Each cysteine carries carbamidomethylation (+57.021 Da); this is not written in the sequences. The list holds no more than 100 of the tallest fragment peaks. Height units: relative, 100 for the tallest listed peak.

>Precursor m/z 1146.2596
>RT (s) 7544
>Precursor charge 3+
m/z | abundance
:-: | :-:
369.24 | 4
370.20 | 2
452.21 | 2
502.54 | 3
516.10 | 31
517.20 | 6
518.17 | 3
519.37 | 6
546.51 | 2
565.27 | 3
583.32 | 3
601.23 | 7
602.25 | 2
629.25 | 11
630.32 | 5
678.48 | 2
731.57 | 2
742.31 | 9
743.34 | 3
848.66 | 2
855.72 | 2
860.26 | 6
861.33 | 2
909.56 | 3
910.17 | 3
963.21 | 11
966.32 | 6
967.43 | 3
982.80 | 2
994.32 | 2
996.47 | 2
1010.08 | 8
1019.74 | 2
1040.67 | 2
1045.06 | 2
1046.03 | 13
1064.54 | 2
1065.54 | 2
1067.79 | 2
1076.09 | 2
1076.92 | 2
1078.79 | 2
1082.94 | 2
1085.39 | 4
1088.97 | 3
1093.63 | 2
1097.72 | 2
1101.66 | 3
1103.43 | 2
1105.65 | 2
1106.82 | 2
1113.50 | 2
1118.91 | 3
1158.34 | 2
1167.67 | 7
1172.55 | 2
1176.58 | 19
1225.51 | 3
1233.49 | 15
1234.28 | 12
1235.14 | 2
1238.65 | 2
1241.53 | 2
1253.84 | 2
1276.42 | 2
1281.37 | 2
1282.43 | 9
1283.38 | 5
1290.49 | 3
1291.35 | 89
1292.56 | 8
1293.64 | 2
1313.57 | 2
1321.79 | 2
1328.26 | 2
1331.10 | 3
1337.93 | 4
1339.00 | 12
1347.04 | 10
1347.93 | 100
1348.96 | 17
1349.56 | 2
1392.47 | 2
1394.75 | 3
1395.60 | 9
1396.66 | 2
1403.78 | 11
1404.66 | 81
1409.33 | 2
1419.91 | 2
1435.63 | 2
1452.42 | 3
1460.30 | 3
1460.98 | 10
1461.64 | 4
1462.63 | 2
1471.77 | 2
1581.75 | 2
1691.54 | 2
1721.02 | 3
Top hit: QAADMILLDDN(deam)FASIVTGVEEGRLIFDNLKK
Assignment confidence: 0.90
Mods: deamidation on N11
Chemical formula: C152H246N38O50S
Share of listed intensity explained: 52%
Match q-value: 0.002
Measured neutral mass: 3435.757 Da
Stretches of unproven order: Q1-M5, F12-S14, V16-V19, E20-L29
Identified fragments: 369.24 is b4-NH3, 731.57 is y12²⁺, 909.56 is y16²⁺, 966.32 is y17²⁺, 1118.91 is y20²⁺, 1176.58 is y21²⁺, 1233.49 is y22²⁺, 1282.43 is y23-H2O²⁺, 1291.35 is y23²⁺, 1339.00 is y24-H2O²⁺ or y24-NH3²⁺, 1347.93 is y24²⁺, 1395.60 is y25-H2O²⁺ or y25-NH3²⁺, 1404.66 is y25²⁺, 1460.98 is y26²⁺, 1581.75 is b29²⁺

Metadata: Sample: Gallus gallus. Sample details: strain: Lohmann Tradition laying hens; material: egg vitelline membrane; time: 28 days storage; treatment: storage at 20 °C. The digestion used trypsin. Mass spectrometer: LTQ Orbitrap Velos. Fragment masses are of low resolution, good to about 0.5 m/z.